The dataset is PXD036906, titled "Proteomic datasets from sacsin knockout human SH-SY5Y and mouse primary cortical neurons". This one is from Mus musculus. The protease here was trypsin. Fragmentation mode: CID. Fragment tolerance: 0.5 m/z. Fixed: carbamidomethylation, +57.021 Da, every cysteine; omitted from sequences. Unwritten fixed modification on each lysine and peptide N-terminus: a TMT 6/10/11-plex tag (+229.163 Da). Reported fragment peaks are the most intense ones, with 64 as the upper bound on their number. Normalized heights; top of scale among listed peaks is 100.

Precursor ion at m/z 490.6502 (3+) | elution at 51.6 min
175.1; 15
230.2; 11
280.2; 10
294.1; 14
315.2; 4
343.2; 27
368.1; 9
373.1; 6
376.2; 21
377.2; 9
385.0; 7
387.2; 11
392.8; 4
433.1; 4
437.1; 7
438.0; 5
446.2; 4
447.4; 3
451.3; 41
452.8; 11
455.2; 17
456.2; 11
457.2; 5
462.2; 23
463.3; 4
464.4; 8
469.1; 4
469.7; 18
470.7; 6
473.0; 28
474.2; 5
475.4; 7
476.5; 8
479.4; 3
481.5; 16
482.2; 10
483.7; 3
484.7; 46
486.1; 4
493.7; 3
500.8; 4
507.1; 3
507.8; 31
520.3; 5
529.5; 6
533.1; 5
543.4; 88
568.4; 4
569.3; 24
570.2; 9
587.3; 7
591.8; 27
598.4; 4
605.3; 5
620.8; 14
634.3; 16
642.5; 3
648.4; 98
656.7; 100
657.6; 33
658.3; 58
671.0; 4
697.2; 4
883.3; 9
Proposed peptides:
1) KWQLAPLR [99%]
Elemental formula: C64[13C]8H118N16[15N]2O14
Theoretical neutral mass: 1468.9284 Da
Mass error: +0.3 ppm
Bonds covered: 7 of 7
Organism: Mus musculus
Neutral mass: 1468.929 Da
Residues the ladder does not order: none
Ion assignments:
  648.4 b7++
  543.4 b5++
  484.7 prec-H2O+++
  451.3 b3++
  507.8 b4++
  591.8 b6++
  569.3 y5
  175.1 y1
  294.1 b1++
  387.2 b2++
  368.1 y3-NH3
  570.2 y5 isotope
  587.3 b1